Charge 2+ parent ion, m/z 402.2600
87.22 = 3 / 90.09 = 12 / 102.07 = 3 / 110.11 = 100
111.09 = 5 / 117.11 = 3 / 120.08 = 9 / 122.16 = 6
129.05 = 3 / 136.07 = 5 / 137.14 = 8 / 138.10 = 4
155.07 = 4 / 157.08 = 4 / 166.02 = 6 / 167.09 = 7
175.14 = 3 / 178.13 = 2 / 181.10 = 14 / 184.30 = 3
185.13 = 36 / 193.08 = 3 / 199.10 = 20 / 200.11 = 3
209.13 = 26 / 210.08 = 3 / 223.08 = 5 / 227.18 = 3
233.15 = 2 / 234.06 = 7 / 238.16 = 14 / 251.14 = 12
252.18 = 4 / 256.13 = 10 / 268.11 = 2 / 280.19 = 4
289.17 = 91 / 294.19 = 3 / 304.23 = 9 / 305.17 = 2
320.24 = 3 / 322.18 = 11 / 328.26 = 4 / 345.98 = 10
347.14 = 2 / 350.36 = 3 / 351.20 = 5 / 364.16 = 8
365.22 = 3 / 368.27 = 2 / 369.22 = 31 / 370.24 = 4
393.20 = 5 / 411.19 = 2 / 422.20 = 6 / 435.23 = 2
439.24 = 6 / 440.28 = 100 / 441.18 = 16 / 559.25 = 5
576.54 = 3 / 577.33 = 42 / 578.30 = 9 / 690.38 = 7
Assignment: LLHALAR(+10.01)
Confidence: 98%
Modifications: a heavy SILAC label on R7
Calculated mass: 802.5053 Da
Share of listed intensity explained: 72%
Observed mass: 802.505 Da
Stretches of unproven order: none
Annotated peaks:
110.11: imm. H
167.09: y1-H2O
185.13: y1
199.10: a2
209.13: b2-H2O
227.18: b2
238.16: y2-H2O
256.13: y2
289.17: y5²⁺
345.98: y6²⁺
351.20: y3-H2O
364.16: b3
365.22: b3 iso1
369.22: y3
370.24: y3 iso1
435.23: b4
440.28: y4
441.18: y4 iso1
577.33: y5
578.30: y5 iso1
690.38: y6

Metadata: Organism: Homo sapiens. MS/MS acquired on Orbitrap Fusion. The fragment scans are low resolution (about ±0.5 m/z).